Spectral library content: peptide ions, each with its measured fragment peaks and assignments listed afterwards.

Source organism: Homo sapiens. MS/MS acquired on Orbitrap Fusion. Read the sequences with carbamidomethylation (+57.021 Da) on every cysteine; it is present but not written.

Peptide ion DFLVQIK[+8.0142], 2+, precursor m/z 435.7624
[101.176, 12]
[117.248, 2]
[120.188, 34]
[121.139, 2]
[130.143, 5]
[136.192, 1]
[137.182, 12]
[155.134, 11]
[172.120, 3]
[175.109, 14]
[176.054, 2]
[185.230, 9]
[186.249, 1]
[190.106, 6]
[196.169, 3]
[200.195, 2]
[211.112, 3]
[213.198, 8]
[217.108, 8]
[218.092, 4]
[224.203, 4]
[228.141, 17]
[229.091, 2]
[233.250, 3]
[234.430, 1]
[235.104, 100] a2
[236.008, 14]
[242.132, 3]
[245.102, 3]
[246.099, 1]
[250.223, 3]
[261.245, 1]
[263.124, 15]
[264.062, 3]
[268.200, 20]
[269.240, 1]
[271.108, 2]
[313.197, 2]
[330.170, 1]
[341.197, 29]
[342.178, 5]
[360.224, 1] internal-FLV
[376.139, 2]
[377.246, 1]
[378.247, 14] y6²⁺
[379.239, 19] y3-NH3
[380.207, 2]
[396.258, 8] y3
[397.205, 1]
[454.291, 2]
[460.330, 1]
[494.505, 1]
[495.344, 25] y4
[496.335, 4]
[608.446, 22] y5
[609.460, 6] y5+i
How sure: 0.99

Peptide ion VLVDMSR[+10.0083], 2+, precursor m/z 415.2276
[90.127, 7]
[101.064, 2]
[102.097, 6]
[104.119, 9]
[110.068, 3]
[115.123, 2]
[120.157, 9]
[122.096, 3]
[129.093, 9]
[130.083, 4]
[133.043, 3]
[136.093, 7]
[137.131, 12]
[138.106, 2]
[143.043, 2]
[147.076, 5]
[155.062, 9]
[157.107, 2]
[159.072, 2]
[167.075, 9]
[169.072, 3]
[171.040, 2]
[173.139, 3]
[175.130, 4]
[183.264, 2]
[184.289, 2]
[185.148, 100]
[186.105, 9]
[187.020, 5]
[191.081, 2]
[197.095, 8]
[199.169, 5]
[201.148, 3]
[205.070, 2]
[209.104, 3]
[212.453, 2]
[213.151, 19]
[214.159, 3]
[215.067, 9]
[219.109, 7]
[223.077, 3]
[227.149, 2]
[229.094, 2]
[235.051, 2]
[236.131, 3]
[240.079, 2]
[241.064, 2]
[242.093, 2]
[246.373, 2]
[247.012, 4]
[251.086, 4]
[253.205, 7]
[254.117, 19]
[258.098, 2]
[260.118, 2]
[268.286, 2]
[269.091, 2]
[270.159, 3]
[272.149, 5] y2
[284.087, 2]
[287.137, 2]
[291.219, 2]
[322.121, 5]
[328.184, 5] internal-LVD
[334.161, 3]
[338.184, 3]
[367.064, 3]
[368.150, 2]
[369.163, 2]
[371.207, 2]
[384.200, 4]
[385.190, 14] y3-H2O
[386.277, 2]
[395.170, 3]
[402.215, 5]
[403.182, 61]
[404.175, 6]
[413.216, 2]
[483.205, 2]
[487.287, 2]
[498.348, 6]
[499.377, 3]
[500.259, 5]
[501.190, 5] y4-NH3
[515.112, 2]
[517.280, 4]
[518.220, 34] y4
[519.189, 6]
[531.323, 2]
[581.282, 3]
[582.265, 2]
[599.276, 7] y5-H2O
[600.170, 2]
[616.316, 4]
[617.277, 62] y5
[618.262, 15]
[712.272, 2]
[729.773, 2]
[730.387, 21] y6
[731.351, 7]
How sure: 0.99

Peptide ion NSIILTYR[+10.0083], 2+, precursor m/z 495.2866
[101.114, 2]
[104.020, 5]
[110.092, 6]
[115.058, 6]
[120.163, 12]
[122.147, 2]
[129.090, 10]
[130.056, 2]
[136.064, 17]
[137.118, 9]
[143.090, 2]
[147.134, 2]
[155.107, 8]
[156.091, 4]
[157.059, 13]
[158.067, 4]
[167.081, 6]
[171.092, 2]
[173.132, 12]
[174.124, 26]
[175.153, 4]
[183.164, 4]
[184.097, 12]
[185.139, 23]
[187.156, 10]
[199.238, 13]
[200.184, 3]
[201.151, 14]
[202.096, 26]
[203.056, 9]
[215.190, 5]
[224.180, 3]
[226.077, 3]
[227.195, 8]
[228.138, 3]
[229.125, 2]
[233.129, 2]
[234.123, 2]
[235.192, 4]
[237.124, 5]
[238.165, 6]
[239.140, 2]
[242.175, 5]
[251.182, 5]
[252.124, 4]
[253.163, 4]
[263.102, 6]
[265.124, 4]
[267.162, 2]
[269.165, 8]
[270.125, 8]
[279.144, 6]
[280.141, 6]
[281.157, 2]
[287.104, 2]
[296.247, 2]
[297.178, 20]
[298.196, 13]
[314.188, 3]
[315.165, 24] b3
[316.161, 4]
[324.243, 2]
[328.179, 3]
[329.213, 2]
[330.154, 11]
[348.168, 7]
[399.577, 2]
[413.224, 3]
[428.281, 2]
[431.240, 10]
[448.398, 3]
[449.236, 22] y3
[450.165, 4]
[463.841, 5]
[477.334, 3]
[478.328, 2]
[544.309, 7] y4-H2O
[561.382, 5]
[562.361, 65]
[563.338, 14]
[631.327, 3]
[648.461, 3]
[657.431, 6]
[674.449, 8]
[675.417, 100] y5
[676.411, 30] y5+i
[677.396, 4]
[678.329, 3]
[728.406, 4]
[761.455, 3]
[776.413, 3]
[777.451, 4]
[787.543, 2]
[788.490, 29] y6
[789.519, 15]
[859.432, 2]
[875.525, 6] y7
[876.494, 3]
[885.495, 12]
[886.521, 6]
How sure: 0.98